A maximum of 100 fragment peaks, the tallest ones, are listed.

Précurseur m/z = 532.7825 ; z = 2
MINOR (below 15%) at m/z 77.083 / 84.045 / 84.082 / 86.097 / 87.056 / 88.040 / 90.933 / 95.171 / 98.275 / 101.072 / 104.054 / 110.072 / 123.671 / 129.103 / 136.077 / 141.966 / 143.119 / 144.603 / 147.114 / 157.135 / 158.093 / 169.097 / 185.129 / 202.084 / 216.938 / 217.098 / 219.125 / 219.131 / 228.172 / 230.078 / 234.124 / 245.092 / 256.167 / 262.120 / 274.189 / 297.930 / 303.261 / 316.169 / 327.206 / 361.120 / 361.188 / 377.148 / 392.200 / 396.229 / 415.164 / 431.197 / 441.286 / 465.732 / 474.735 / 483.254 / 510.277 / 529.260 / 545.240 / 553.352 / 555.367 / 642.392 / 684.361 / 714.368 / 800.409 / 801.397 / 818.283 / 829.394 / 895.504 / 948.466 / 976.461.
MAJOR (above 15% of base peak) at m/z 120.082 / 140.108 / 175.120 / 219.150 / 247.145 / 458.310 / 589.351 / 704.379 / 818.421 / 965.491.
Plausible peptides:
1) VFNDMK[Propionyl]VR - 90%
Modifications: propionylation on K6; Formula: C47H77N13O13S; Share of listed intensity explained: 80%
Explained peaks: 87.056 imm N, 88.040 imm D, 104.054 imm M, 120.082 imm F, 158.093 y1-NH3, 175.120 y1, 202.084 internal-ND-CO, 219.150 a2, 230.078 internal-ND, 234.124 internal-FN-CO, 247.145 b2, 262.120 internal-FN, 274.189 y2, 316.169 internal-MK[Propionyl], 361.120 internal-NDM, 361.188 b3, 377.148 internal-FND, 431.197 internal-DMK[Propionyl], 441.286 y3-NH3, 458.310 y3, 474.735 y7-NH3++, 483.254 y7++, 545.240 internal-NDMK[Propionyl], 589.351 y4, 704.379 y5, 800.409 y6-H2O, 801.397 y6-NH3, 818.421 y6, 948.466 y7-NH3, 965.491 y7

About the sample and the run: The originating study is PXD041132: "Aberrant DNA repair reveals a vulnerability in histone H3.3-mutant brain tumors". The sample was obtained from Homo sapiens. Sample details: strain: U2OS; material: cells (histone gel bands from total extract). For digestion, trypsin was used. Setup: Q Exactive HF, HCD.